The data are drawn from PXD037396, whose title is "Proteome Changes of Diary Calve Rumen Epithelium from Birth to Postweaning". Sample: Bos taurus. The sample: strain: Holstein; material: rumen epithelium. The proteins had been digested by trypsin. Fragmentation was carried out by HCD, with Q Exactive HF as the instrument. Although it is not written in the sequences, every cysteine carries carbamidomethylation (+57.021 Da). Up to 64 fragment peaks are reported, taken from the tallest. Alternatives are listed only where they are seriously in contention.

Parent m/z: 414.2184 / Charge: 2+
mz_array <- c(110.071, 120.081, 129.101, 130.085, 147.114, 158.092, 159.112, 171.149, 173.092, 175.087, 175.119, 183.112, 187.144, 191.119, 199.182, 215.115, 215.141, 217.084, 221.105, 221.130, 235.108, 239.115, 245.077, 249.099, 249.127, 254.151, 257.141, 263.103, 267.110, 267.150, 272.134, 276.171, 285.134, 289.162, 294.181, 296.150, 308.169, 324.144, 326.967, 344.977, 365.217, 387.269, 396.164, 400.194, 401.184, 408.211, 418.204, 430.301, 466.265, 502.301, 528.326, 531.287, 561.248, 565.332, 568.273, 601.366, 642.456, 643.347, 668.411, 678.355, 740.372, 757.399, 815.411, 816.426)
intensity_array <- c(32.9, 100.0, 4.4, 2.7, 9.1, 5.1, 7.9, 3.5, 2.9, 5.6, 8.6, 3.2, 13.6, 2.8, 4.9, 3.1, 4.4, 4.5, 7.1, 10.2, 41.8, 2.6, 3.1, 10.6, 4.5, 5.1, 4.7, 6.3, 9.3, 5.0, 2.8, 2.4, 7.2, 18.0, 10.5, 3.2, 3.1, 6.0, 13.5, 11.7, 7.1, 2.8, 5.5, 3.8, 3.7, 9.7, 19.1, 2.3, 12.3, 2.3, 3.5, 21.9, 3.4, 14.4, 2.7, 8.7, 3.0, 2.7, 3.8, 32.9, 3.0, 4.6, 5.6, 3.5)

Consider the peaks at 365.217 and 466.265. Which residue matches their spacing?
The distance between the peaks is 101.048, which fits the residue mass of threonine (T), 101.048.

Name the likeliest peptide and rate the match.
DFVTAFK
Estimated probability: 99%

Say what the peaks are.
147.11 [y1], 294.18 [y2], 365.22 [y3], 466.27 [y4], 565.33 [y5], 263.10 [b2], 129.10 [y1-H2O], 130.09 [y1-NH3], 276.17 [y2-H2O], 235.11 [a2], 120.08 [Imm-F]

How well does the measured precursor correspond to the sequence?
Calculated m/z 414.2185 implies an error of -0.3 ppm.

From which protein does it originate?
Protein disulfide-isomerase A4 (PDIA4, Q29RV1), residues 498 to 504.

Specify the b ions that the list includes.
b2.